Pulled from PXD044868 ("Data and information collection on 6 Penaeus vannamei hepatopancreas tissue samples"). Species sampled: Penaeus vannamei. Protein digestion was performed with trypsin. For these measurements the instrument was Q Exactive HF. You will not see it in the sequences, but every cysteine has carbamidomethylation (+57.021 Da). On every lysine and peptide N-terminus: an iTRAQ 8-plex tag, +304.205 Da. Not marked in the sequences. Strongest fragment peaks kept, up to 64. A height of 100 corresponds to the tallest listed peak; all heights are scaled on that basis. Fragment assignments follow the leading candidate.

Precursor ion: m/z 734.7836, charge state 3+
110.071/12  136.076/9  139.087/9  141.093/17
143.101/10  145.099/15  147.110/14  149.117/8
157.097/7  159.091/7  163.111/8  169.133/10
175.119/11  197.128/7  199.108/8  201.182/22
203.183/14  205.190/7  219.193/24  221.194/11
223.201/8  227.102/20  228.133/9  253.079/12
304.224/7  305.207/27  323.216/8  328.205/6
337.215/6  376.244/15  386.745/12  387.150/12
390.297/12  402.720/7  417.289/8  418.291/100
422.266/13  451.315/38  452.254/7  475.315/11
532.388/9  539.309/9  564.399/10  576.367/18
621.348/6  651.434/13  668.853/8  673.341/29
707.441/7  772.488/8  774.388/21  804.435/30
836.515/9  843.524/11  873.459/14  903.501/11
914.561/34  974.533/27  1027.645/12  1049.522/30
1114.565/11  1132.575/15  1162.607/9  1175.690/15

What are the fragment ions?
- 451.315: y1 +K
- 564.399: y2 +L
- 651.434: y3 +S
- 836.515: y5 +NA
- 1175.690: y8 +PEI
- 376.244: b1 +A
- 475.315: b2 +V
- 576.367: b3 +T
- 772.488: b5 +PV
- 843.524: b6 +A
- 914.561: b7 +A
- 1027.645: b8 +I

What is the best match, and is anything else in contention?
  AVTPVAAIPEINASLK [near certain]

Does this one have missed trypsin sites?
No missed sites.

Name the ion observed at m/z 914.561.
The identity of the m/z 914.561 peak is b7: the first 7 residues (AVTPVAA), charge 1+.

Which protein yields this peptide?
Beta-1,3-glucan-binding protein (C7M84_011242, A0A3R7MV24), residues 1571 to 1586.